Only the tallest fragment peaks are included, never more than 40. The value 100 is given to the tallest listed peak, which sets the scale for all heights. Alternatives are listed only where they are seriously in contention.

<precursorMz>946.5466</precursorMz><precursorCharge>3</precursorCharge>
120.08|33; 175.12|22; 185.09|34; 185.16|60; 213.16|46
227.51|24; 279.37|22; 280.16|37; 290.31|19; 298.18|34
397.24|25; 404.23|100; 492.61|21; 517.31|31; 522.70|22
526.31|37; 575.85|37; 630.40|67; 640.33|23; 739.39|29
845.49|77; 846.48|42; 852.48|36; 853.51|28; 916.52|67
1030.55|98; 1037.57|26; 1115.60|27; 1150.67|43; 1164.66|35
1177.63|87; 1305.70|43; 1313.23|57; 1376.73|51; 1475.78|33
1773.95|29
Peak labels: 120.08: F immonium | 175.12: y1 | 185.09: internal PS | 185.16: a2 | 213.16: b2 | 280.16: internal LPS-H2O | 298.18: internal LPS | 397.24: b4 | 404.23: y3 | 517.31: y4 | 630.40: y5 | 640.33: internal PSIVNE | 845.49: y7 | 852.48: b8 | 916.52: y8 | 1030.55: y9 | 1164.66: y21++ | 1177.63: y10 | 1305.70: y11 | 1313.23: y24++ | 1376.73: y12 | 1475.78: y13
First choice: VLPSIVNEVLKAVVAQFNASQLITQR [0.99]
Modified residues: none; Precursor error: +0.2 ppm; Explained intensity: 73%; Order taken from the database: V1-L2, P3-S4, V6-E8, V9-V13, S20-Q21, T24-Q25

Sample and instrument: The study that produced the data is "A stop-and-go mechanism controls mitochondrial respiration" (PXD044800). Sample: Saccharomyces cerevisiae. Mitochondria solubilised in digitonin for blue-native PAGE slices, or in Laemmli buffer for SDS-PAGE sections; in-gel tryptic digestion; nano-LC C18 reversed phase; Orbitrap Exploris 480, positive mode, data-dependent HCD MS/MS, label-free. Recorded for this sample: material: mitochondria. Digestion enzyme: trypsin. Measurements were performed with Orbitrap Exploris 480 as the instrument.